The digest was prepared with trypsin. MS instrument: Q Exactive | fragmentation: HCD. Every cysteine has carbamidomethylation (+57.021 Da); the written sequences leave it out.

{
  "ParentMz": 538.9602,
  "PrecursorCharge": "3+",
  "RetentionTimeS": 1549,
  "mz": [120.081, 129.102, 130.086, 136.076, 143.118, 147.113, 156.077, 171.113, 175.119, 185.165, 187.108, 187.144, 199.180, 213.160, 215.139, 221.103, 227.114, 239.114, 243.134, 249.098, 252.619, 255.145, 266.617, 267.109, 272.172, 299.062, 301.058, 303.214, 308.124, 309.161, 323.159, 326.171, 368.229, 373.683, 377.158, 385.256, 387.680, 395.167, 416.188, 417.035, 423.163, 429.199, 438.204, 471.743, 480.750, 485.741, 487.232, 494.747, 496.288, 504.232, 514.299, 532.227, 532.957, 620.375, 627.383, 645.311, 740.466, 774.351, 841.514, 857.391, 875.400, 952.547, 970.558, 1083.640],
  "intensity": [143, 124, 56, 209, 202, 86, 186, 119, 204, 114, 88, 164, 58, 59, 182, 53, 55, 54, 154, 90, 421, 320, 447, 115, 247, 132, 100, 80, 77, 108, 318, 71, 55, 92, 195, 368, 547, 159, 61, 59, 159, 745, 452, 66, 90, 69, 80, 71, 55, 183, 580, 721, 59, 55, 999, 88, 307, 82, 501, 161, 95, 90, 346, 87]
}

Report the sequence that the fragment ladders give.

The precursor at m/z 538.9602, charge 3+, has a neutral mass of 1613.859 Da.

We read the y series from the C-terminus, starting from water plus a proton (19.018):
y1 175.119: +156.101 = R
y2 272.172: +97.053 = P
y3 385.256: +113.084 = L/I
y4 514.299: +129.043 = E
y5 627.383: +113.084 = L/I
y6 740.466: +113.083 = L/I
y7 841.514: +101.048 = T
y8 970.558: +129.044 = E
y9 1083.640: +113.082 = L/I
Interval from the last y ion to the full peptide (MH+): 531.23 = a gap, not read here

b series from the N-terminal end, starting value H+ (1.007):
b2 267.109: +266.102 = perhaps E + H (order unknown)
b3 395.167: +128.058 = Q
b4 532.227: +137.060 = H
b5 645.311: +113.084 = L/I
b6 774.351: +129.040 = E
b7 875.400: +101.049 = T

Partial sequence: {266.102}QHLETLLELPR. L stands for leucine or isoleucine, which have the same mass.

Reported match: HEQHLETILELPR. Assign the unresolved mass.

266.102: HE, 266.102 by calculation
Total: 1613.853 Da calculated, 1613.859 Da from the precursor.

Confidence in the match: 99%
Identified fragments:
175.119	y1+
187.144	internal TI-CO
215.139	internal TI
239.114	a2+
243.134	internal LE
249.098	b2-H2O+
255.145	y2-NH3+
266.617	b4++
267.109	b2+
272.172	y2+
323.159	b5++
368.229	y3-NH3+
377.158	b3-H2O+
385.256	y3+
387.680	b6++
395.167	b3+
429.199	b7-H2O++
438.204	b7++
485.741	b8-H2O++
494.747	b8++
496.288	y4-H2O+
504.232	a4+
514.299	y4+
532.227	b4+
532.957	prec-H2O+++
627.383	y5+
645.311	b5+
740.466	y6+
774.351	b6+
841.514	y7+
857.391	b7-H2O+
875.400	b7+
952.547	y8-H2O+
970.558	y8+
1083.640	y9+